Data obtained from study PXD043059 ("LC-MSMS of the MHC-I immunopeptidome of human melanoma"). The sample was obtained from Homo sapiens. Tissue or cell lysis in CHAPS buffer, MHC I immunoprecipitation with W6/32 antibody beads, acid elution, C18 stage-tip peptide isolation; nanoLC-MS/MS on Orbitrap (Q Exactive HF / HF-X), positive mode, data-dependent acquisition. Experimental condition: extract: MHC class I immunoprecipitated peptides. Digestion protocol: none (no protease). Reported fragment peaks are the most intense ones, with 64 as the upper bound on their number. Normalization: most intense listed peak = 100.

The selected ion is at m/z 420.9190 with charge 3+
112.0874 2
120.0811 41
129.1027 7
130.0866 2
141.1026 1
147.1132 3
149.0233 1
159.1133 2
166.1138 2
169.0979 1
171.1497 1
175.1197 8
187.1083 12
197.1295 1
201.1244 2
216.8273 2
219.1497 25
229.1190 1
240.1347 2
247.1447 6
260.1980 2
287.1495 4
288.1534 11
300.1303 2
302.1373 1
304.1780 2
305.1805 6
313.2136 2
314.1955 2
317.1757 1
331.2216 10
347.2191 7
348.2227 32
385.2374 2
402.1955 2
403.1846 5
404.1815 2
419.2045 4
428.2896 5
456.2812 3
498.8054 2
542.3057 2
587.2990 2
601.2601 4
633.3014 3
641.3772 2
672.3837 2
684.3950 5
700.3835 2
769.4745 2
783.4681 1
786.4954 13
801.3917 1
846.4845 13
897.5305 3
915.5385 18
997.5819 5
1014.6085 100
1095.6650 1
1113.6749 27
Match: FVVEKVLDRR, 0.99
Mods: none; Molecular formula: C57H97N17O15; Calculated mass: 1259.7350 Da; Precursor mass error: +0.1 ppm; Share of listed intensity explained: 64%; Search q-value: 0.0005; Protein: Chromobox protein homolog 3 (CBX3, Q13185); Residues: 30-39; Protein's organism: Homo sapiens
Ion assignments: 112.0874 Imm-R-NH3, 120.0811 Imm-F, 166.1138 y2^2+, 175.1197 y1, 201.1244 internal-VE-CO, 219.1497 a2, 229.1190 internal-VE, 247.1447 b2, 314.1955 y2-NH3, 331.2216 y2, 385.2374 y6-NH3^2+, 456.2812 internal-VVEK, 498.8054 y8-H2O^2+, 542.3057 y4-NH3, 641.3772 y5-NH3, 769.4745 y6-NH3, 786.4954 y6, 897.5305 y7-H2O, 915.5385 y7, 997.5819 y8-NH3, 1014.6085 y8, 1095.6650 y9-H2O, 1113.6749 y9